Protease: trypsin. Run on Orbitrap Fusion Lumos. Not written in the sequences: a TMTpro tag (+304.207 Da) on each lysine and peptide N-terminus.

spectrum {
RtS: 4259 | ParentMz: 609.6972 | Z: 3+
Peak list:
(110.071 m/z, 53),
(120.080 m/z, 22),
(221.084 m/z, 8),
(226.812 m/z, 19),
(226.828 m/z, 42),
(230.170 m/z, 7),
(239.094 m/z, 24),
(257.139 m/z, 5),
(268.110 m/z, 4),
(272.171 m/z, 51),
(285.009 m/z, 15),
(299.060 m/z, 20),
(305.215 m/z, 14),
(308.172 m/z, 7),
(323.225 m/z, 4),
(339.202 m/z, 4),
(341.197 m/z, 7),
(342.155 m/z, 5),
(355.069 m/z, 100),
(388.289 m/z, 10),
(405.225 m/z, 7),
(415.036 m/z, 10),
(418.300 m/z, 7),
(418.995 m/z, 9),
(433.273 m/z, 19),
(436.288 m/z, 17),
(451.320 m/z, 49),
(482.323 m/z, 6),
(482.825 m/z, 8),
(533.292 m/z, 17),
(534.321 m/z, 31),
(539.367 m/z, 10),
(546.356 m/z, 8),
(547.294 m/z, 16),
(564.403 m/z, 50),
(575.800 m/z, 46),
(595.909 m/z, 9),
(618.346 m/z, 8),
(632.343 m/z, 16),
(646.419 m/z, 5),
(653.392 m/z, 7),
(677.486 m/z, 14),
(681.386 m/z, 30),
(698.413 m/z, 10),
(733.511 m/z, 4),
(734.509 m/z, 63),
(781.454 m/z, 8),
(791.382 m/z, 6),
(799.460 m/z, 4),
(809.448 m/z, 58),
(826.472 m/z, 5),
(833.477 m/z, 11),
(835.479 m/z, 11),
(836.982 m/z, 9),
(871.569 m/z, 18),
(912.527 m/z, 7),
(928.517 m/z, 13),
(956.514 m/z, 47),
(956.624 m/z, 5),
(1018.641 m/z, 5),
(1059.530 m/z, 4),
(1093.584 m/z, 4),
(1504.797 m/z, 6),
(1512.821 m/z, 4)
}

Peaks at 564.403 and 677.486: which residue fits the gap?
The separation is 113.083, consistent with leucine or isoleucine (L/I) at residue mass 113.084.

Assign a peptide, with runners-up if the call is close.
QTFQFHGILK
Confidence: 0.99
Other possibilities: none close

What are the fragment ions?
110.071 H immonium, 120.080 F immonium, 305.215 whole tag, 308.172 internal HGI, 342.155 internal FHG, 433.273 b(1), 436.288 y(5)++, 451.320 y(1), 534.321 b(2), 547.294 b(6)++, 564.403 y(2), 575.800 b(7)++, 632.343 b(8)++, 653.392 a(3), 677.486 y(3), 681.386 b(3), 734.509 y(4), 781.454 a(4), 809.448 b(4), 871.569 y(5), 928.517 a(5), 956.514 b(5), 1018.641 y(6), 1093.584 b(6)

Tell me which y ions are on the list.
y1, y2, y3, y4, y5 and y6.